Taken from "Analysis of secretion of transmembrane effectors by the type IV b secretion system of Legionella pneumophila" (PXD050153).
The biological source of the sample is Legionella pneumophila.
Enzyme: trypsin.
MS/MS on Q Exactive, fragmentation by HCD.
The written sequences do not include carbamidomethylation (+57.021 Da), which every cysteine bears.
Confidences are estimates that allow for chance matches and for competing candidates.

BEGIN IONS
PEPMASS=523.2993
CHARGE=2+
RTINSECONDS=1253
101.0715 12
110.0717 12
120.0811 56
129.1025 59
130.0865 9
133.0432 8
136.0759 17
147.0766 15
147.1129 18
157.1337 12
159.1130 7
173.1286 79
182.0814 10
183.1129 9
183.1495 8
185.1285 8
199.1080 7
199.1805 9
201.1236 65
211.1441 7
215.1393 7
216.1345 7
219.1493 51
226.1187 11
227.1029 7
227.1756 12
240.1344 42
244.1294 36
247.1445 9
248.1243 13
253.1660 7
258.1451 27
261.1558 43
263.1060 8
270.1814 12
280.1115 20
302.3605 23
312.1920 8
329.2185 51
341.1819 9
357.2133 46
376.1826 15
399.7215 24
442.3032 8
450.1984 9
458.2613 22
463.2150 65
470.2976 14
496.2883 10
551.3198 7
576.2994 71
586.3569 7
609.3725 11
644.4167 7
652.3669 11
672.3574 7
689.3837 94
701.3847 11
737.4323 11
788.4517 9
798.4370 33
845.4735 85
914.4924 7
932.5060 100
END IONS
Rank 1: ISGVIISDNK
Certainty: 99%
Modifications: none | Formula: C45H80N12O16 | Calculated mass: 1044.5815 Da | Explained intensity: 65% | Cleavages seen: 9 of 9 | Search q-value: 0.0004 | Measured neutral mass: 1044.584 Da | Residues the ladder does not order: none
Assignments: 147.1129 y1 +K, 261.1558 y2 +N, 376.1826 y3 +D, 463.2150 y4 +S, 576.2994 y5 +I, 689.3837 y6 +I, 788.4517 y7 +V, 845.4735 y8 +G, 932.5060 y9 +S, 201.1236 b2 +IS, 258.1451 b3 +G, 357.2133 b4 +V, 470.2976 b5 +I, 129.1025 y1-18, 130.0865 y1-17, 244.1294 y2-17, 672.3574 y6-17, 914.4924 y9-18, 183.1129 b2-18, 240.1344 b3-18, 173.1286 a2, 329.2185 a4, 442.3032 a5, 199.1805 int. II-28, 227.1756 int. II, 270.1814 int. GVI